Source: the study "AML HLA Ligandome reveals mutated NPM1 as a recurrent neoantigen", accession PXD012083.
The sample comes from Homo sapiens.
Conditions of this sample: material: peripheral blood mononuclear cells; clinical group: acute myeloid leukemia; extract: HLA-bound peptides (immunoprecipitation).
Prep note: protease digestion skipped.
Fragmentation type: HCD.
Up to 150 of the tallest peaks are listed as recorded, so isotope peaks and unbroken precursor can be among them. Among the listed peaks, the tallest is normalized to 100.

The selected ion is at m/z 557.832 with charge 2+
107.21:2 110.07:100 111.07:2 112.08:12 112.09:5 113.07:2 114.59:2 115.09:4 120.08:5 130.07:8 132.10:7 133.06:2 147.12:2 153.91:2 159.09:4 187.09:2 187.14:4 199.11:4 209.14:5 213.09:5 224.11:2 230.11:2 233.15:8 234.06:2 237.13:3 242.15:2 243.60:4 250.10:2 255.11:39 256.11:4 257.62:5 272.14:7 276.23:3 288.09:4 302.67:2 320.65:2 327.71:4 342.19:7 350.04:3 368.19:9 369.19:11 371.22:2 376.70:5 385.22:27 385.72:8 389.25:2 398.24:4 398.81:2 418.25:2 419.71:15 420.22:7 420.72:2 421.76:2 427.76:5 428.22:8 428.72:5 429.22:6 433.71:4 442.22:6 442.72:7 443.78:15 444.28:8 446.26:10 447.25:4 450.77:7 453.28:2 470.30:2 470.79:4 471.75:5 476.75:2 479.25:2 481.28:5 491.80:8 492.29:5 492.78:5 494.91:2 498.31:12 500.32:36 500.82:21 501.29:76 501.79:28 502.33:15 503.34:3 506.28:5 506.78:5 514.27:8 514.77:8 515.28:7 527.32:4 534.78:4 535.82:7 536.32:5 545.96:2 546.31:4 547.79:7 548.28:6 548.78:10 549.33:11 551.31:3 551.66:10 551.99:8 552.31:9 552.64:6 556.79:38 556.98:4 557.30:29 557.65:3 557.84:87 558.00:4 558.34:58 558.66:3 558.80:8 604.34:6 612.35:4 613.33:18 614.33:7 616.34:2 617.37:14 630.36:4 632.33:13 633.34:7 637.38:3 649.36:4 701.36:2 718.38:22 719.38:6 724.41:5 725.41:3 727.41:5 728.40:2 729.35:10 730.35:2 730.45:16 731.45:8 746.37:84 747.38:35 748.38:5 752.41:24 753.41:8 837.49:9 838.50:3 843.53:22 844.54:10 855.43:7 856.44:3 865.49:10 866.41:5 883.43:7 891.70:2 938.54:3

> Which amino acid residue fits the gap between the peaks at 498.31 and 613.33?
Gap of 115.02 observed, consistent with residue mass 115.03 for aspartate (D).

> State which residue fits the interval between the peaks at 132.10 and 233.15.
Gap: 101.05 | Match: threonine (T) | Residue mass: 101.05

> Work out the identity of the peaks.
y_1	132.10
y_2	233.15
y_4	502.33
y_6	730.45
y_7	843.53
y_8++	500.32
b_2	272.14
b_3	385.22
b_4	498.31
b_5	613.33
b_8++	492.29
y_8-NH3++	491.80
b_2-NH3	255.11
b_3-NH3	368.19
b_4-NH3	481.28
b_6-NH3	752.41
b_6-NH3++	376.70
b_7-NH3	865.49
immonium R-NH3	112.09
b_2-NH3 M+1	256.11
y_8++ M+1	500.82
y_4 M+1	503.34
b_5 M+1	614.33
b_6-NH3 M+1	753.41
y_7 M+1	844.54

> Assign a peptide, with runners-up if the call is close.
DRLIDRITL
Confidence: almost certain

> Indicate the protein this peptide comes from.
Nesprin-1 (SYNE1, Q8NF91), residues 6723 to 6731.

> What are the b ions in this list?
b2, b3, b4, b5 and b8.

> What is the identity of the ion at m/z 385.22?
m/z 385.22 is identified as b_3, representing the first 3 residues (DRL), charge 1+.